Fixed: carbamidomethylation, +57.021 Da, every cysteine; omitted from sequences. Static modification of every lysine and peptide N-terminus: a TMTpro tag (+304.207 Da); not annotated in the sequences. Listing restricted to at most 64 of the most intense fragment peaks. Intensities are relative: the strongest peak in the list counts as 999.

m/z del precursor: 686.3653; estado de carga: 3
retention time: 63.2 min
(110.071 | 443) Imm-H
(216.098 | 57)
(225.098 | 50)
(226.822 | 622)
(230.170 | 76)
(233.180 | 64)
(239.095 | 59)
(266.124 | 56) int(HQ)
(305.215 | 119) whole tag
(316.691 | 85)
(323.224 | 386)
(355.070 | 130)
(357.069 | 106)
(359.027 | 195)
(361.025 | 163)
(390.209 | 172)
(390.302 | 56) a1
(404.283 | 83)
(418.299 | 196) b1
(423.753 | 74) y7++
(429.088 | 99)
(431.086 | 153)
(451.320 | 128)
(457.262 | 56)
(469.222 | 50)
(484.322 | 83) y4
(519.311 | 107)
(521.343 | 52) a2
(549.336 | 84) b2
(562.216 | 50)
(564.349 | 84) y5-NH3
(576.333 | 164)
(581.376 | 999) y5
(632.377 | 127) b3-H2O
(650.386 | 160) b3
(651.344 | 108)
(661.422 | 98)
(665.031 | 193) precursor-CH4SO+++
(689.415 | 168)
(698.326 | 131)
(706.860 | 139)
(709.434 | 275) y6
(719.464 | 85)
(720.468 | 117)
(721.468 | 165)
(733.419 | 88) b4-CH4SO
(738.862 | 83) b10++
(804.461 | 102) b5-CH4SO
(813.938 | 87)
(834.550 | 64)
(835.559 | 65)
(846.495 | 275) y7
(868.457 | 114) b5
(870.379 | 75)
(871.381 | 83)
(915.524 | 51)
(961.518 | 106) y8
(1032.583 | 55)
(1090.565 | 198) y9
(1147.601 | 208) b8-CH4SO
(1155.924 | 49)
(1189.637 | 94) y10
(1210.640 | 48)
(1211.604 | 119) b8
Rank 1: IMTM[Oxidation]AVEDHQPPLVR
Confidence: confident
Also possible: nothing close
Mods: oxidation on M4; Elemental formula: C83[13C]7H150N22[15N]2O26S2; Monoisotopic mass: 2056.0770 Da; Cleavages seen: 10 of 14; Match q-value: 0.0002; Observed mass: 2056.074 Da; Order not shown by the fragments: M4-A5, P12-R15

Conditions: Digestion of the proteins employed trypsin. Note that the instrument was Orbitrap Fusion Lumos.